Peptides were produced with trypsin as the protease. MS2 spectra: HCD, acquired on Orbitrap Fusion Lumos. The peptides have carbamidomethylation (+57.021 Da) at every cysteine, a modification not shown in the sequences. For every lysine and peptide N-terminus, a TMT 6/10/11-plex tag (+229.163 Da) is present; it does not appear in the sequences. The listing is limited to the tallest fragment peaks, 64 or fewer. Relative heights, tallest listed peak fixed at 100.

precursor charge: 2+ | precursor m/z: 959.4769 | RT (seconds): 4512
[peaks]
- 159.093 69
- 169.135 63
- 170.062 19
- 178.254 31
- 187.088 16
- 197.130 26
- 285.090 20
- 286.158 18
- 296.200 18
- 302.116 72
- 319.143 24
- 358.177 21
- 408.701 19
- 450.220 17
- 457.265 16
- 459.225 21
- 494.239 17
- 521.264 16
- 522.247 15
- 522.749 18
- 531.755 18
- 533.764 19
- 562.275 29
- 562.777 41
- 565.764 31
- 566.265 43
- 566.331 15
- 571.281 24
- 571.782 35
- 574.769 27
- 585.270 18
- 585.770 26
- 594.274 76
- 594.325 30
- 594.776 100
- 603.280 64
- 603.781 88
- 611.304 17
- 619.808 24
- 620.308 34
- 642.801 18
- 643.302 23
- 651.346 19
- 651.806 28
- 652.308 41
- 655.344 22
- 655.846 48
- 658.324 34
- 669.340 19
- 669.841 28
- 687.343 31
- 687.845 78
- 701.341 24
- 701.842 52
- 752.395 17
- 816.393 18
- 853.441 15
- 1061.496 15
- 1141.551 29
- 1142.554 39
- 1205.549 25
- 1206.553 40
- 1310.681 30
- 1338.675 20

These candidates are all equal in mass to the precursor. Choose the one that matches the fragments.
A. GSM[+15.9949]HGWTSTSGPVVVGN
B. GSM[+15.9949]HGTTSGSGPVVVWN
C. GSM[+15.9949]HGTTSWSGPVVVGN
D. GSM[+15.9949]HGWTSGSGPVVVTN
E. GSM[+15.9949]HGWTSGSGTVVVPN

Candidate B: GSM[+15.9949]HGTTSGSGPVVVWN.

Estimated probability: 98%
Interpreted peaks:
- 319.143: y2
- 521.264: b3
- 658.324: b4
- 816.393: b6
- 1061.496: b9
- 574.769: b10^2+
- 1205.549: b11
- 603.280: b11^2+
- 651.806: b12^2+
- 701.341: b13^2+
- 302.116: y2-NH3
- 457.265: b3-CH4SO
- 594.325: b4-CH4SO
- 651.346: b5-CH4SO
- 752.395: b6-CH4SO
- 853.441: b7-CH4SO
- 522.247: b9-H2O^2+
- 565.764: b10-H2O^2+
- 1141.551: b11-CH4SO
- 594.274: b11-H2O^2+
- 642.801: b12-H2O^2+
- 296.200: internal PVV
- 159.093: immonium W
- 522.749: b9-H2O^2+ isotope
- 566.265: b10-H2O^2+ isotope
- 594.776: b11-H2O^2+ isotope
- 603.781: b11^2+ isotope
- 643.302: b12-H2O^2+ isotope
- 652.308: b12^2+ isotope
- 1142.554: b11-CH4SO isotope